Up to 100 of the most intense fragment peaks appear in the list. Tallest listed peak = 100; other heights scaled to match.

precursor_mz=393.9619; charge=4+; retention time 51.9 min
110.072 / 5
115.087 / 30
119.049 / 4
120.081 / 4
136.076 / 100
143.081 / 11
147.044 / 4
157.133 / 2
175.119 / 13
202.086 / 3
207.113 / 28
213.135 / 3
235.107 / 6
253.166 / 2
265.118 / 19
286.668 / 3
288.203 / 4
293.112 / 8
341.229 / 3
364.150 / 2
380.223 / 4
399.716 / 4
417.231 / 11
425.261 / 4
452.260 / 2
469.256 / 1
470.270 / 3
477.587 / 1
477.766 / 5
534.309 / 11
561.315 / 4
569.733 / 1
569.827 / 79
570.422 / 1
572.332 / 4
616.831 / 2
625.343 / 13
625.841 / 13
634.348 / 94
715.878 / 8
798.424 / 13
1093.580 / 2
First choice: AAYEALRPEFHLR 99%
Formula: C72H109N21O19
Calculated mass: 1571.8209 Da
Share of listed intensity explained: 93%
Bonds covered: 10 of 12
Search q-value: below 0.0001
Observed mass: 1571.818 Da
Order not shown by the fragments: P8-E9
Explained peaks:
110.072	imm. H
115.087	a2
120.081	imm. F
136.076	imm. Y
143.081	b2
175.119	y1
207.113	int AY-CO
213.135	y3(2+)
235.107	int AY
265.118	int YE-CO
286.668	y4(2+)
288.203	y2
293.112	int YE
341.229	int ALR
364.150	int AYE
380.223	y9(3+)
399.716	y6(2+)
425.261	y3
469.256	y7-NH3(2+)
470.270	int EALR
477.587	y11(3+)
477.766	y7(2+)
534.309	y8(2+)
561.315	y9-NH3(2+)
569.827	y9(2+)
572.332	y4
625.343	y10-H2O(2+)
625.841	y10-NH3(2+)
634.348	y10(2+)
715.878	y11(2+)
798.424	y6

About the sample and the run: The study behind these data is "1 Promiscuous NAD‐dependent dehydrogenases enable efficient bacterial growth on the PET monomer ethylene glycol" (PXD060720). Source organism: Paracoccus denitrificans SD1. Experimental condition: material: cells. The digesting enzyme was trypsin. Instrument and fragmentation method: Orbitrap Exploris 480, HCD.